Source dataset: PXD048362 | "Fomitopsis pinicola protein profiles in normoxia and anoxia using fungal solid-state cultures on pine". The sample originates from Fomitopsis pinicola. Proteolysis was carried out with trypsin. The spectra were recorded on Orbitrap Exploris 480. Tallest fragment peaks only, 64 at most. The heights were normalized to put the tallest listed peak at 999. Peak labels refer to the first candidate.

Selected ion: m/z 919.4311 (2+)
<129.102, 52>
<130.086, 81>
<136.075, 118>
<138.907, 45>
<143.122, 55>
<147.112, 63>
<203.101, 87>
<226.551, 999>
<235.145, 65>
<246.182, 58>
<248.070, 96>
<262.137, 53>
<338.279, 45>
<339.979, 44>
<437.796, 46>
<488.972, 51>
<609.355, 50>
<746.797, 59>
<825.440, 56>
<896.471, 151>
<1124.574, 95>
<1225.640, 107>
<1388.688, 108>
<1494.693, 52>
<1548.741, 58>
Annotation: [(147.112, "y1 +K"), (246.182, "y2 +V"), (609.355, "y5 +LSY"), (825.440, "y7 +SE"), (896.471, "y8 +A"), (1124.574, "y10 +DL"), (1225.640, "y11 +T"), (1388.688, "y12 +Y"), (1548.741, "y13 +C[Carbamidomethyl]"), (203.101, "b2 +TT"), (129.102, "y1-H2O"), (130.086, "y1-NH3"), (262.137, "a3"), (248.070, "internal SC[Carbamidomethyl]"), (136.075, "immonium Y")]
Possible identities:
#1 TTSC[Carbamidomethyl]YTDLASELSYVK, probability 99%
PTMs: carbamidomethylation on C4
Elemental formula: C79H124N18O30S
Monoisotopic mass: 1836.8451 Da
Mass error: +1.4 ppm
Matched intensity: 46%
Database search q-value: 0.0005
From protein: cellulase (FOMPIDRAFT_100175, S8EE09)
Residues: 274-289
Precursor neutral mass: 1836.848 Da
Order taken from the database: D7-L8, S10-E11, L12-Y14